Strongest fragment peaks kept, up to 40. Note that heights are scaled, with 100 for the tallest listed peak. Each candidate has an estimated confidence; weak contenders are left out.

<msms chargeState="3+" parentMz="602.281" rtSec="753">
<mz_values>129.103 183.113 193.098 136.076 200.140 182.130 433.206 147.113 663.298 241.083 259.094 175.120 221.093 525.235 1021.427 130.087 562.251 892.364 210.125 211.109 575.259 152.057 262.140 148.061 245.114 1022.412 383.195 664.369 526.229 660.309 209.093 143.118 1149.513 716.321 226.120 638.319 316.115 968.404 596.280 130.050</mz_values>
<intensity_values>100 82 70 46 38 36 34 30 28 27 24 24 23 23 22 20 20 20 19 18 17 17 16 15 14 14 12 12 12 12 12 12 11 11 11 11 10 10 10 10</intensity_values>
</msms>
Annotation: y1-H2O+ 129.103, y1-NH3+ 130.087, y1+ 147.113, a2+ 200.140, b2-H2O+ 210.125, b2-NH3+ 211.109, y2-NH3+ 245.114, y2+ 262.140, int. EEG 316.115, y4+ 433.206, b5-H2O+ 525.235, y5+ 562.251, y10++ 575.259, p-H2O+++ 596.280, b6-H2O+ 638.319, y12++ 660.309, y6+ 663.298, y13-NH3++ 716.321, y8+ 892.364, y10+ 1149.513
Likeliest peptide: QVEEGIKENDTEGNDK 99%
Mods: none
Theoretical neutral mass: 1803.8123 Da
Share of listed intensity explained: 49%
Source protein: Mature parasite-infected erythrocyte surface antigen (PF3D7_0500800, Q8I492)
Residues: 635-650
Protein's organism: Plasmodium falciparum
Neutral mass: 1803.821 Da
Order not fixed by the main ion series: Q1-E4, G5-I6, K7-E8, N9-D10, G13-N14

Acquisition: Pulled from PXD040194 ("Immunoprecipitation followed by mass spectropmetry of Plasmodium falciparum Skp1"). Biological source: Plasmodium falciparum 3D7. The study characterises Cullin-RING E3 ubiquitin ligases of the malaria parasite Plasmodium falciparum. Proteins were cut into peptides with trypsin. Instrument: Q Exactive HF, HCD.